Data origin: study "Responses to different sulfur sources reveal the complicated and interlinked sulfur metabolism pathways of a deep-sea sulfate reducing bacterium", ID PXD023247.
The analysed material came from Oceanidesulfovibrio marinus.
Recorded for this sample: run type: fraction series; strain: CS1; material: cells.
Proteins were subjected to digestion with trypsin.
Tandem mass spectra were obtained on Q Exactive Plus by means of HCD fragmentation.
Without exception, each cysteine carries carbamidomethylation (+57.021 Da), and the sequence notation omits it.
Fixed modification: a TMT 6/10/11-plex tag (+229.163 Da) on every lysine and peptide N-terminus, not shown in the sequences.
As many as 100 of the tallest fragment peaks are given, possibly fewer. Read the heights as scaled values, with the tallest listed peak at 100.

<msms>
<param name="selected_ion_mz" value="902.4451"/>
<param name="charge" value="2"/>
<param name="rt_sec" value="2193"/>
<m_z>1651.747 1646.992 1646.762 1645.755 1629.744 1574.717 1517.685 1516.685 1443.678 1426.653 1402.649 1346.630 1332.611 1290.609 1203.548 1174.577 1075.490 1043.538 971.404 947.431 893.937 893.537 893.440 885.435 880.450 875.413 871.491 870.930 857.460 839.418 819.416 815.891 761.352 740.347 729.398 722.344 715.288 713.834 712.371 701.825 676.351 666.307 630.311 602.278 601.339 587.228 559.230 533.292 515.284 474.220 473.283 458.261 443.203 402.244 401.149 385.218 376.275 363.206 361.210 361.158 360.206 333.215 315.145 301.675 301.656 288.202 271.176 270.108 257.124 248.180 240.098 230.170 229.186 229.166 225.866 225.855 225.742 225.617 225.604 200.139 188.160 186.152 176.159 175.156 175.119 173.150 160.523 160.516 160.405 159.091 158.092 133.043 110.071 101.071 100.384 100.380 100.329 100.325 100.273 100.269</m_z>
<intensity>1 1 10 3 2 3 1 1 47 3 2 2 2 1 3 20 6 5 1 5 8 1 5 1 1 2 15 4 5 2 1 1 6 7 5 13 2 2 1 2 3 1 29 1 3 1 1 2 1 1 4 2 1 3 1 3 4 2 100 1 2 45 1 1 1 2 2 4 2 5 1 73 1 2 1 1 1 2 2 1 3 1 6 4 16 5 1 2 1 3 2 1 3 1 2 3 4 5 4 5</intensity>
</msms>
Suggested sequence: MPGDMWQQQANLR
Confidence: 0.99
Elemental formula: C74[13C]4H123N22[15N]O22S2 | Calculated monoisotopic mass: 1802.8759 Da | Precursor mass error: -0.1 ppm | Cleavages seen: 12 of 12 | Protein: 1,4-alpha-glucan branching enzyme GlgB (glgB, A0A6P1ZLC7)
Matched peaks: 101.071 (immonium Q); 158.092 (y1-NH3+); 159.091 (immonium W); 175.119 (y1+); 230.170 (whole tag); 257.124 (internal QQ); 270.108 (internal PGD); 271.176 (y2-NH3+); 288.202 (y2+); 315.145 (internal WQ); 333.215 (a1+); 361.210 (b1+); 385.218 (y3-NH3+); 401.149 (internal PGDM); 402.244 (y3+); 443.203 (internal WQQ); 458.261 (b2+); 473.283 (y4+); 515.284 (b3+); 587.228 (internal PGDMW); 601.339 (y5+); 630.311 (b4+); 712.371 (y6-NH3+); 713.834 (y12-NH3++); 715.288 (internal PGDMWQ); 722.344 (y12++); 729.398 (y6+); 761.352 (b5+); 857.460 (y7+); 893.440 (parent-H2O++); 893.937 (parent-NH3++); 947.431 (b6+); 1043.538 (y8+); 1075.490 (b7+); 1174.577 (y9+); 1203.548 (b8+); 1346.630 (y11+); 1402.649 (b10+); 1426.653 (y12-NH3+); 1443.678 (y12+); 1516.685 (b11+); 1517.685 (b11+ iso1)